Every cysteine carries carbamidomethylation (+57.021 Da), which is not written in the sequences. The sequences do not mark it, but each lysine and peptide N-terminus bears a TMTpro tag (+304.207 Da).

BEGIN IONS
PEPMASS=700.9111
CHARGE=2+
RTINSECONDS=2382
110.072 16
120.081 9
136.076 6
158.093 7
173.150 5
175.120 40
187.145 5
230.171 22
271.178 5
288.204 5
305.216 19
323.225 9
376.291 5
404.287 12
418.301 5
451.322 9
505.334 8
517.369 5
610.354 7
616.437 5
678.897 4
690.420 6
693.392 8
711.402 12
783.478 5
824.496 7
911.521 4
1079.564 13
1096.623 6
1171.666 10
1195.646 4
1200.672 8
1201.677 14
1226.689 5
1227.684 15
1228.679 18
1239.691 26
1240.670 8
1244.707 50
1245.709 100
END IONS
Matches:
* GTFTLSTTLR | 65%
* GTFTISTTLR | 30%
The I/L forms fit the peaks equally well.
Observed mass: 1399.808 Da
Explained peaks (best match):
| m/z | ion |
|---|---|
| 175.12 | y_1 |
| 288.20 | y_2 |
| 690.42 | y_6 |
| 610.35 | b_3 |
| 711.40 | b_4 |
| 911.52 | b_6 |
| 1226.69 | b_9 |
| 158.09 | y_1-NH3 |
| 271.18 | y_2-NH3 |
| 693.39 | b_4-H2O |
| 120.08 | F immonium |
| 305.22 | tag ion |

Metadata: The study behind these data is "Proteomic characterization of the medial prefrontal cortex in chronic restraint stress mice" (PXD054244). The sample was prepared from Mus musculus. Recorded for this sample: material: medial prefrontal cortex. enzyme=trypsin. Instrument used: Orbitrap Fusion Lumos.